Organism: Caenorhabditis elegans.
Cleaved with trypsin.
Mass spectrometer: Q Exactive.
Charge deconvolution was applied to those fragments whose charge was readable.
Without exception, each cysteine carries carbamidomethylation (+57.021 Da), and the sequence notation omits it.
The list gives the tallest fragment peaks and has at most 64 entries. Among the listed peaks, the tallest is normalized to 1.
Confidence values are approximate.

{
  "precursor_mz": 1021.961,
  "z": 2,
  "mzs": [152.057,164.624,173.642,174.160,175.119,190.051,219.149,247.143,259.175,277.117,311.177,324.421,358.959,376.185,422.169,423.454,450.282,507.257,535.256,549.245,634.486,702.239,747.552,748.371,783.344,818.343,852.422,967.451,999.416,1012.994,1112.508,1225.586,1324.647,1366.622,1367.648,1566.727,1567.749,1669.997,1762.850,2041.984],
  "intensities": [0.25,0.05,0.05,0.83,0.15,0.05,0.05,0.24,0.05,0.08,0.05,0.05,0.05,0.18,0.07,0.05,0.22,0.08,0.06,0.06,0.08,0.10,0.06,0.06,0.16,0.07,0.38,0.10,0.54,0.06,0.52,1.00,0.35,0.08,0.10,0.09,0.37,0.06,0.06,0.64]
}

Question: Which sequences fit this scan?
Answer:
- TDMENQVIITDYAQMDR (confidence 99%)

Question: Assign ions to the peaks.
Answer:
mz,ion
175.119,y1
549.245,y4
702.239,b6-NH3
783.344,y6
818.343,b7
999.416,y8
1112.508,y9
1225.586,y10
1324.647,y11

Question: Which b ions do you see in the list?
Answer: b7.

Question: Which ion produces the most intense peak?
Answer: m/z 1225.586 represents y10, namely the last 10 residues (IITDYAQMDR), charge 1+.